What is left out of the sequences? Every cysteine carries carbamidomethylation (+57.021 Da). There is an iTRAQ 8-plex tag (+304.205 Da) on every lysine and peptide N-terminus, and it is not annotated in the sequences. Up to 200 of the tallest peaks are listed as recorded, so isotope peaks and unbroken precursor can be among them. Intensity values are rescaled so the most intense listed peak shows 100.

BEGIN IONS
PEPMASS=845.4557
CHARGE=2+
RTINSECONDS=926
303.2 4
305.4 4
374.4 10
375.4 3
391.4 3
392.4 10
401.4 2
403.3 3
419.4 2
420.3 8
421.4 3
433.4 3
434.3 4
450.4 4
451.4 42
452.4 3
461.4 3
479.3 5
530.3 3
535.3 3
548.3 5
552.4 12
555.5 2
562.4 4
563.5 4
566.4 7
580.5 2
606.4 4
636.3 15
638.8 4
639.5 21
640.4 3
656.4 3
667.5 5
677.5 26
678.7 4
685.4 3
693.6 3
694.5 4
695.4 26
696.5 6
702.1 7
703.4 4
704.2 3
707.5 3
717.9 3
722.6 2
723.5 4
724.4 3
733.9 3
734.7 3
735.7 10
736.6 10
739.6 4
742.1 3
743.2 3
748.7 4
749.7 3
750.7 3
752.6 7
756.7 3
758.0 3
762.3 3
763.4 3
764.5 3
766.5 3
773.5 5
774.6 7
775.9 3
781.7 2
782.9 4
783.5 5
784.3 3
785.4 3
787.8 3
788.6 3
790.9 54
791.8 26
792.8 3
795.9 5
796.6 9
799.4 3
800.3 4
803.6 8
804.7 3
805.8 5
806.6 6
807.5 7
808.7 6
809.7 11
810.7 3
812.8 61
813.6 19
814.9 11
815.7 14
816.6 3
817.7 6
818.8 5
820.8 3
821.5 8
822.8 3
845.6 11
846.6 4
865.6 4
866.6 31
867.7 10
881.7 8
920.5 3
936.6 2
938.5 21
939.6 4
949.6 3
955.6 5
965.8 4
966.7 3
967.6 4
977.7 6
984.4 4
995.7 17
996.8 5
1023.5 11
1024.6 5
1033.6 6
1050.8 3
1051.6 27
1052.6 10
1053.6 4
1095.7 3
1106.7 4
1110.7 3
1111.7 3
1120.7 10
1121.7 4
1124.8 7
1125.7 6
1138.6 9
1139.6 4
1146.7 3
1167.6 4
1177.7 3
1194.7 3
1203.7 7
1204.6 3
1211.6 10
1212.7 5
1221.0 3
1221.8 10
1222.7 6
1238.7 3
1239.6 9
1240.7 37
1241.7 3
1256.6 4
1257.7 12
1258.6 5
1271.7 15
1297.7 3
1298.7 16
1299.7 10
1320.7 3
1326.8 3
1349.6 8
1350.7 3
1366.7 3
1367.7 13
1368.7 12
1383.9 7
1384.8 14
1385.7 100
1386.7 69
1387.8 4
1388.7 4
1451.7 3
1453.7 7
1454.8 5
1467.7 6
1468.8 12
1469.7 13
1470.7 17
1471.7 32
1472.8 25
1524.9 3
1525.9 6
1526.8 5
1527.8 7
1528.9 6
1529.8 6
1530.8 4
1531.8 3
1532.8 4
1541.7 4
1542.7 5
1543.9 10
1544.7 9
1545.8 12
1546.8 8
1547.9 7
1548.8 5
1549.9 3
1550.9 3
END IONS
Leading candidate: SSSEEGGLSTK
How sure: almost certain
Elemental formula: C56[13C]14H120N18[15N]2O27
Precursor mass error: -4.4 ppm
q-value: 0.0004
Residues the ladder does not order: none
Peak assignments:
mz,ion
552.4,y2 +TK
639.5,y3 +S
752.6,y4 +L
809.7,y5 +G
866.6,y6 +G
995.7,y7 +E
1124.8,y8 +E
1298.7,y10 +SS
392.4,b1 +S
479.3,b2 +S
566.4,b3 +S
695.4,b4 +E
938.5,b7 +EGG
1051.6,b8 +L
1138.6,b9 +S
1239.6,b10 +T
433.4,y1-H2O
1194.7,y9-NH3
461.4,b2-H2O
548.3,b3-H2O
677.5,b4-H2O
920.5,b7-H2O
1033.6,b8-H2O
1120.7,b9-H2O
1221.8,b10-H2O
451.4,y1 or a2
640.4,y3 13C
678.7,b4-H2O 13C
696.5,b4 13C
810.7,y5 13C
867.7,y6 13C
939.6,b7 13C
996.8,y7 13C
1052.6,b8 13C
1121.7,b9-H2O 13C
1125.7,y8 13C
1139.6,b9 13C
1222.7,b10-H2O 13C
1299.7,y10 13C

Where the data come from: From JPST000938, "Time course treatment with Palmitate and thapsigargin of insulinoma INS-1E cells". Species: Rattus rattus. Sample conditions: material: INS-1E insulinoma cells; strain: INS-1E. Digest: trypsin. Recorded with CID fragmentation (instrument: LTQ Orbitrap Velos). MS2 resolution: low (0.5 m/z tolerance).